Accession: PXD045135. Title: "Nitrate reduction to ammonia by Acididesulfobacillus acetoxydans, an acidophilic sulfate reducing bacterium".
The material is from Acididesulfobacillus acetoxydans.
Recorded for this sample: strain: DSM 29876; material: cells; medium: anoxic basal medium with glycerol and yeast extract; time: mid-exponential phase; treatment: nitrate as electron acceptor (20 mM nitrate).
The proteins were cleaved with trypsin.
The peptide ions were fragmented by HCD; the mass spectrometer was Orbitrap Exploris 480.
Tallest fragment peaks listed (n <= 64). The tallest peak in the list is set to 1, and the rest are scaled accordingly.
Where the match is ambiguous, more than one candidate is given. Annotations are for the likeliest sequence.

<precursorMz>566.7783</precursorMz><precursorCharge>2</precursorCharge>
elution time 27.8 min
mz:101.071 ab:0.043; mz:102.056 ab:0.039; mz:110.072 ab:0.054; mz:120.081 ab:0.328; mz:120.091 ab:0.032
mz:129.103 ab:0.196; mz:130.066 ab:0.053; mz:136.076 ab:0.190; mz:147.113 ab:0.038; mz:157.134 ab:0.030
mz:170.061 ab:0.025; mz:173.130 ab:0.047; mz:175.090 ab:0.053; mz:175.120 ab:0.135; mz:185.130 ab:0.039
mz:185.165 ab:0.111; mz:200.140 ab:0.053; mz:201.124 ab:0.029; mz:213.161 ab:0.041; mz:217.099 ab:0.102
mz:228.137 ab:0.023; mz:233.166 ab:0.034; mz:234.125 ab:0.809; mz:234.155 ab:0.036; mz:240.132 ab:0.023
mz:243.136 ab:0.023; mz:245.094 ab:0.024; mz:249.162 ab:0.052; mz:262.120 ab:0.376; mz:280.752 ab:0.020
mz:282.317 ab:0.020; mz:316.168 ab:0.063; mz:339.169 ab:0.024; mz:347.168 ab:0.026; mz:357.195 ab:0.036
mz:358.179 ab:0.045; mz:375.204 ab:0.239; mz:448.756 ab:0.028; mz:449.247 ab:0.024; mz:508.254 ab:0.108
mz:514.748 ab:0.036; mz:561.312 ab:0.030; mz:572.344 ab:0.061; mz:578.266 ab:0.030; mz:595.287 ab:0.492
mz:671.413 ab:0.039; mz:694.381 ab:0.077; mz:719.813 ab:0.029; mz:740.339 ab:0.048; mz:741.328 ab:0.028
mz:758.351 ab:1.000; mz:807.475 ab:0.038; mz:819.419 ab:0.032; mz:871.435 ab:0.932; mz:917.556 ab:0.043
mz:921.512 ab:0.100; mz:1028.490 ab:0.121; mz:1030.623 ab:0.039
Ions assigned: 175.120 (y1) | 508.254 (y4) | 595.287 (y5) | 758.351 (y6) | 871.435 (y7) | 262.120 (b2) | 375.204 (b3) | 740.339 (y6-H2O) | 741.328 (y6-NH3) | 245.094 (b2-NH3) | 357.195 (b3-H2O) | 358.179 (b3-NH3) | 234.125 (a2) | 102.056 (E immonium) | 120.081 (F immonium) | 136.076 (Y immonium)
Plausible peptides: {"NFLYSGFER": 0.99}
Modifications: none | Calculated mass: 1131.5349 Da | Precursor mass error: +6.3 ppm | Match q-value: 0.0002 | From protein: Aminotransferase (DEACI_2585, A0A8S0WPH2)